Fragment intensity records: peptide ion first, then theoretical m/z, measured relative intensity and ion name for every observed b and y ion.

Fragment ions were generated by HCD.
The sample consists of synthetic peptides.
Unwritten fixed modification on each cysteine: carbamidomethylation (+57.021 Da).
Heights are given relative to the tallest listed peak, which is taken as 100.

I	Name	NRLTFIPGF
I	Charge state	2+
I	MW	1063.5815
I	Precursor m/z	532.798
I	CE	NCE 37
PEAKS
166.086 27 "y1", 223.108 12 "y2",
271.151 7 "b2", 320.160 100 "y3",
485.283 10 "b4", 632.352 90 "b5",
745.436 75 "b6", 899.510 10 "b8"
//

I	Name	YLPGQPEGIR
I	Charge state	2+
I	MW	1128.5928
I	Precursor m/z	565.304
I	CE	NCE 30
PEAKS
175.119 5 "y1", 277.155 8 "b2",
345.224 4 "y3", 350.193 1 "y6^2+",
427.230 100 "y8^2+", 483.772 3 "y9^2+",
571.320 37 "y5", 699.378 4 "y6",
756.400 12 "y7", 853.453 52 "y8"
//

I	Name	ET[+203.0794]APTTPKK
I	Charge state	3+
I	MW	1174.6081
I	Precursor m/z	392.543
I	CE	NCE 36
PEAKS
147.113 20 "y1", 275.208 17 "y2",
336.208 50 "y6^2+", 371.727 2 "y7^2+",
372.261 100 "y3", 473.308 26 "y4",
574.356 24 "y5", 671.409 59 "y6",
742.446 21 "y7"
//

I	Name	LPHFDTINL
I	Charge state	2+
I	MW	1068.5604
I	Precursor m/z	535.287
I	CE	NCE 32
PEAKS
132.102 54 "y1", 211.144 5 "b2",
246.145 61 "y2", 348.203 21 "b3",
356.177 5 "b6^2+", 412.719 3 "b7^2+",
495.271 11 "b4", 610.298 18 "b5",
711.346 100 "b6", 824.430 35 "b7",
938.473 37 "b8"
//

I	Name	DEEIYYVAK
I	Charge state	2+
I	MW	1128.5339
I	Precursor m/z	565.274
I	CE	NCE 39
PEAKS
147.113 100 "y1", 218.150 47 "y2",
245.077 70 "b2", 317.218 31 "y3",
374.119 24 "b3", 480.282 32 "y4",
643.345 26 "y5", 756.429 12 "y6",
885.472 8 "y7"
//

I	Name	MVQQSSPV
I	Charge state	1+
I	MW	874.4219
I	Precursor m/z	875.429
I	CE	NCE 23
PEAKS
215.139 9 "y2", 231.116 2 "b2",
302.171 3 "y3", 359.175 19 "b3",
487.233 42 "b4", 517.262 15 "y5",
574.265 41 "b5", 645.320 22 "y6",
661.297 100 "b6", 758.350 1 "b7"
//

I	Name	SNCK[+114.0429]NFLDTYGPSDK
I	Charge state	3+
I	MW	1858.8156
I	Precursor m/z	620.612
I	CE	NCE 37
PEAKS
147.113 29 "y1", 202.082 20 "b2",
262.140 36 "y2", 349.172 12 "y3",
362.113 8 "b3", 446.225 62 "y4",
503.246 100 "y5", 604.251 7 "b4",
666.309 32 "y6", 718.294 7 "b5",
767.357 21 "y7", 865.362 10 "b6",
882.384 62 "y8", 995.468 9 "y9"
//